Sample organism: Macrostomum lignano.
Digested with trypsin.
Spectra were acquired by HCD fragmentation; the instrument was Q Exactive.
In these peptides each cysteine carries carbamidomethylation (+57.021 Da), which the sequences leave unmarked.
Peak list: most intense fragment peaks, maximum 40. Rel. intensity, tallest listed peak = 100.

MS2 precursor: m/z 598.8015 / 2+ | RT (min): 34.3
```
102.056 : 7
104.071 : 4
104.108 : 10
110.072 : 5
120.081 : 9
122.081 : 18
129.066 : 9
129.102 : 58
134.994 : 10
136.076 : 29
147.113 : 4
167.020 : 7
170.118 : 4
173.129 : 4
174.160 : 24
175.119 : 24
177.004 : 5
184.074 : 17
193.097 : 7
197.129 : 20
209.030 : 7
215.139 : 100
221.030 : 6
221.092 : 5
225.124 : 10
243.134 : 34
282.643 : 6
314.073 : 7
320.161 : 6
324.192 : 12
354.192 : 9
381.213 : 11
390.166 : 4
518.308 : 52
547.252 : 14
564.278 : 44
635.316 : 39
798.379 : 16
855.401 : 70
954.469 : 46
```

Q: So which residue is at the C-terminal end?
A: R (arginine).

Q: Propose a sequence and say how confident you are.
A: EIVGYAPYER
Match probability: 99%

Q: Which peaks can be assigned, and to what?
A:
102.056,a1+
136.076,imm Y
175.119,y1+
193.097,internal GY-CO
215.139,a2+
221.092,internal GY
225.124,b2-H2O+
243.134,b2+
320.161,internal VGY
324.192,b3-H2O+
381.213,b4-H2O+
390.166,internal PYE
547.252,y4-NH3+
564.278,y4+
635.316,y5+
798.379,y6+
855.401,y7+
954.469,y8+

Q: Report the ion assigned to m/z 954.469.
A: m/z 954.469, ion y8+, the last 8 residues (VGYAPYER), charge 1+.